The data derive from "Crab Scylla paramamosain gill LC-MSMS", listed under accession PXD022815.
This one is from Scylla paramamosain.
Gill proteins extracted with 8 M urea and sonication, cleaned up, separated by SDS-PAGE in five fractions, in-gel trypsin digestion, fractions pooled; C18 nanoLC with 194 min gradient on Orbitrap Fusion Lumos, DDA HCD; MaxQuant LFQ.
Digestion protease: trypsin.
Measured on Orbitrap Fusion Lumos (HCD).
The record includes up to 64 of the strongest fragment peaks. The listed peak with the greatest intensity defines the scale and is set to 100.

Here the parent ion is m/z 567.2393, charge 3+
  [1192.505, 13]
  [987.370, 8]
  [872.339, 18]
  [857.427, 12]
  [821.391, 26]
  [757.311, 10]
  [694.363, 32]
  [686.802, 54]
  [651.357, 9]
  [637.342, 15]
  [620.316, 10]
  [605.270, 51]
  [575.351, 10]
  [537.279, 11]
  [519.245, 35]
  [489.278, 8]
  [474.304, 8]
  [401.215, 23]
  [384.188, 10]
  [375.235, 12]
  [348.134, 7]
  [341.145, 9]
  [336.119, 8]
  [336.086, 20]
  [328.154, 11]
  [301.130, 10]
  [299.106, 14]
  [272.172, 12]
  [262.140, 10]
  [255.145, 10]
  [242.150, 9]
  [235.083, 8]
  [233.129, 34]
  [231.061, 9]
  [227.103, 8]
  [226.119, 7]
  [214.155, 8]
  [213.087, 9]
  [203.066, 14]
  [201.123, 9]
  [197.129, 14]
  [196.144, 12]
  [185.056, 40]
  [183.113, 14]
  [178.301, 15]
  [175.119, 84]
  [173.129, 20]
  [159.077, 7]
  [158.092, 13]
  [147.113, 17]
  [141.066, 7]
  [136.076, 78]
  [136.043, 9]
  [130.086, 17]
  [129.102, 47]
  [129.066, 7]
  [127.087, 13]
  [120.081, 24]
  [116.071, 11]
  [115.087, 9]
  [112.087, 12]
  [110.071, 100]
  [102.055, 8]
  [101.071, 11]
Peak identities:
175.119 → y1
136.076 → Imm-Y
686.802 → y11++
605.270 → y10++
519.245 → y8++
694.363 → y6-NH3
401.215 → y3
336.086 → GDM[+31.9898] internal
637.342 → y5-NH3
203.066 → a2
158.092 → y1-NH3
1192.505 → y10-NH3
112.087 → Imm-R-NH3
857.427 → y7-NH3
384.188 → y3-NH3
231.061 → b2
336.119 → YGD internal
102.055 → Imm-E
Assignment: DDPYGDM[+31.9898]YGPRPER [40%]; else none of these [60%]
Observed mass: 1698.696 Da